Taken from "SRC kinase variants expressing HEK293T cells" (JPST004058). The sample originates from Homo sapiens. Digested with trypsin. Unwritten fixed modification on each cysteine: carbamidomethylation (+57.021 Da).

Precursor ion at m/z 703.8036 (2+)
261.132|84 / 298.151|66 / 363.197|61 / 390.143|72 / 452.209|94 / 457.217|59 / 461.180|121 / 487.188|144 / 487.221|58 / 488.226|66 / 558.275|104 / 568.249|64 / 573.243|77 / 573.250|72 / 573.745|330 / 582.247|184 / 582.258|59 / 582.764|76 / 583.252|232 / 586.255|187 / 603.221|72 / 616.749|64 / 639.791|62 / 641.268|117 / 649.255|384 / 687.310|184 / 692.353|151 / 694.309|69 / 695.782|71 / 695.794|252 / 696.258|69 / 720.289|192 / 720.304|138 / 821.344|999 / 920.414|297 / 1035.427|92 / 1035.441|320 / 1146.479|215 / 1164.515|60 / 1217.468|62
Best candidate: GWQDVTATSAY(ph)K 0.99
Elemental formula: C59H88N15O23P | Precursor error: +0.8 ppm | Cleavages seen: 8 of 11 | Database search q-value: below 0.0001 | Protein match: Tumor protein D52 (TPD52, P55327) | Location: 126-137 | Observed mass: 1405.593 Da | Residues the ladder does not order: G1-W2, T8-S9, Y11-K12
Labelled peaks: 390.143: y2, 461.180: y3, 487.188: b4, 568.249: b5-H2O, 573.250: y10-H2O^2, 573.745: y10-NH3^2, 582.247: y10^2, 649.255: y5, 687.310: b6, 720.289: y6, 821.344: y7, 920.414: y8, 1035.441: y9, 1146.479: y10-NH3